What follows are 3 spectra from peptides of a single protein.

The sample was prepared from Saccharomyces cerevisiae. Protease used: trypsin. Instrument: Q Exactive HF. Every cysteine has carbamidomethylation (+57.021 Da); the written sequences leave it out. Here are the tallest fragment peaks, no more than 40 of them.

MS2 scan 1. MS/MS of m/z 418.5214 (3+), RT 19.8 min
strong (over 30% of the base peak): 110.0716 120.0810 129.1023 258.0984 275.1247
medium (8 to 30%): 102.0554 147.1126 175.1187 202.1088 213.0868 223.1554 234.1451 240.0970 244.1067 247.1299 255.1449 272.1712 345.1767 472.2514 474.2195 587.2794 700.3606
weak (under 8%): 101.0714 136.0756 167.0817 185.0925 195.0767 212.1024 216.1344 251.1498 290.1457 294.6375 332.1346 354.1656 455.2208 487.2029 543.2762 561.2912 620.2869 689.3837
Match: HHPDFEQESK [confident]
Assigned peaks:
* 101.0714 = Imm-Q
* 102.0554 = Imm-E
* 110.0716 = Imm-H
* 120.0810 = Imm-F
* 129.1023 = y1-H2O
* 147.1126 = y1
* 185.0925 = internal PD-CO
* 213.0868 = internal PD
* 216.1344 = y2-H2O
* 234.1451 = y2
* 244.1067 = b4²⁺
* 247.1299 = a2
* 275.1247 = b2
* 345.1767 = y3-H2O
* 354.1656 = b3-H2O
* 474.2195 = y4-NH3
* 487.2029 = b4
* 620.2869 = y5

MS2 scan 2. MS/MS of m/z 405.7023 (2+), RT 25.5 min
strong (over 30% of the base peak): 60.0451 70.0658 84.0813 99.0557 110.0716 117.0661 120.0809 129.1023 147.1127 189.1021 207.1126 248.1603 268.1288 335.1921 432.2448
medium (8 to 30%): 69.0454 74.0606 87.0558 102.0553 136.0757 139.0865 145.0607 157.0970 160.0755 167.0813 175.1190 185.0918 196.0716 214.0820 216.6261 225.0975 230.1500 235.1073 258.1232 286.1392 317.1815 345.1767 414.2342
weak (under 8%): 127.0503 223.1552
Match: GSSFPSTK [confident]
Assigned peaks:
* 60.0451 = Imm-S
* 70.0658 = Imm-P
* 74.0606 = Imm-T
* 84.0813 = Imm-K-NH3
* 117.0661 = a2
* 120.0809 = Imm-F
* 127.0503 = b2-H2O
* 129.1023 = y1-H2O
* 145.0607 = b2
* 147.1127 = y1
* 157.0970 = internal PS-CO
* 167.0813 = internal PS-H2O
* 185.0918 = internal PS
* 207.1126 = internal SF-CO
* 214.0820 = b3-H2O
* 216.6261 = y4²⁺
* 230.1500 = y2-H2O
* 235.1073 = internal SF
* 248.1603 = y2
* 268.1288 = internal PST-H2O
* 286.1392 = internal PST
* 317.1815 = y3-H2O
* 335.1921 = y3
* 414.2342 = y4-H2O
* 432.2448 = y4

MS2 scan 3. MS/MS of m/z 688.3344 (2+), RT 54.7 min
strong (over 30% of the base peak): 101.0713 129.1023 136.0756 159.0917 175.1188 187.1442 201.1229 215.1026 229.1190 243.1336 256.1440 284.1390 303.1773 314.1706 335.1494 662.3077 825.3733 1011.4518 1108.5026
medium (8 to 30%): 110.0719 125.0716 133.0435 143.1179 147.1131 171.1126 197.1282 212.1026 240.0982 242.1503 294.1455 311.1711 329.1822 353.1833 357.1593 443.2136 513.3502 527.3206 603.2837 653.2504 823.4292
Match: AVPPWYTEEQR [confident]
Assigned peaks:
* 101.0713 = Imm-Q
* 136.0756 = Imm-Y
* 143.1179 = a2
* 159.0917 = Imm-W
* 171.1126 = b2
* 175.1188 = y1
* 303.1773 = y2
* 603.2837 = y9²⁺
* 662.3077 = y5
* 825.3733 = y6
* 1011.4518 = y7
* 1108.5026 = y8

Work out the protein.
Heat shock protein homolog SSE1 (SSE1, P32589).

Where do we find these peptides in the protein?
HHPDFEQESK (77-86), AVPPWYTEEQR (144-154), GSSFPSTK (422-429).

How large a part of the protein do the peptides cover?
29 of the 693 residues, or 4%.